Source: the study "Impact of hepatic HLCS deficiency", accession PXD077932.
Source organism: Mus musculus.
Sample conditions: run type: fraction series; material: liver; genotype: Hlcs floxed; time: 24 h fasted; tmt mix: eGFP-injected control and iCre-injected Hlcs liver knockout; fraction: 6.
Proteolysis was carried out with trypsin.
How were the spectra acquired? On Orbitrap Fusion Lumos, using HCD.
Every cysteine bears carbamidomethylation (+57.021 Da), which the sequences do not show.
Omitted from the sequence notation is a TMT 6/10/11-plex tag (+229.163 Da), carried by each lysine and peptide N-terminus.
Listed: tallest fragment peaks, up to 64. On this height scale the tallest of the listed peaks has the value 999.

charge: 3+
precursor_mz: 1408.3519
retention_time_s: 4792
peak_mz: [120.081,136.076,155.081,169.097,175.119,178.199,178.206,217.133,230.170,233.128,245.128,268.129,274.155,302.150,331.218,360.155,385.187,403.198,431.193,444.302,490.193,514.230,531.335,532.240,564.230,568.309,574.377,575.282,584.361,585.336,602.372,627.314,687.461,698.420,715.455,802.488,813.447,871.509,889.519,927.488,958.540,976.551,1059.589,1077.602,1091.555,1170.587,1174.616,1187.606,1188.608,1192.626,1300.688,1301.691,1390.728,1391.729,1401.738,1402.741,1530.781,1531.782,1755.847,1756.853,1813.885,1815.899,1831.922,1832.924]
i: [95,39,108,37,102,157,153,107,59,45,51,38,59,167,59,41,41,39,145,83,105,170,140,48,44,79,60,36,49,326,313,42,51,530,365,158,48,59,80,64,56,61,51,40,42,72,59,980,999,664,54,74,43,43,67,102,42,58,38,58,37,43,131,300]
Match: TLSAISSSTDPTSYDGFGPFMPGFETIPYNDLPALER 0.99
Molecular formula: C188[13C]4H285N42[15N]O62S; Calculated mass: 4222.0295 Da; Precursor error: +1.0 ppm; Explained intensity: 85%; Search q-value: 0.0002; Source protein: Ornithine aminotransferase, mitochondrial (Oat, P29758); Taxon: Mus musculus; Observed mass: 4222.034 Da; Order not fixed by the main ion series: P11-T12, S13-D15, G16-M21, P22-F24, P28-Y29, P33-E36
Peak labels:
mz,ion
1188.608,y10 M+1
1187.606,y10
1192.626,b10
698.420,y6
715.455,b5
585.336,y5
602.372,b4
302.150,int. FGP
802.488,b6
431.193,int. PGFE
531.335,b3
1831.922,y16
155.081,int. GP
217.133,int. PF-CO
490.193,int. PYND
175.119,y1
1402.741,y12 M+1
120.081,immonium F
444.302,b2
889.519,b7
568.309,y5-NH3
1301.691,y11 M+1
1170.587,y10-NH3
1401.738,y12
927.488,y8
976.551,b8
574.377,a4
1174.616,b10-H2O
331.218,b1
871.509,b7-H2O
230.170,tag ion
1756.853,b15 M+1
1531.782,y13 M+1
958.540,b8-H2O
1300.688,y11
1059.589,b9-H2O
245.128,int. PF
687.461,a5
584.361,b4-H2O
532.240,int. PGFET
813.447,y7
564.230,int. PTSYD
1391.729,b12 M+1
1390.728,b12
1530.781,y13
1077.602,b9
136.076,immonium Y
1755.847,b15
169.097,int. PA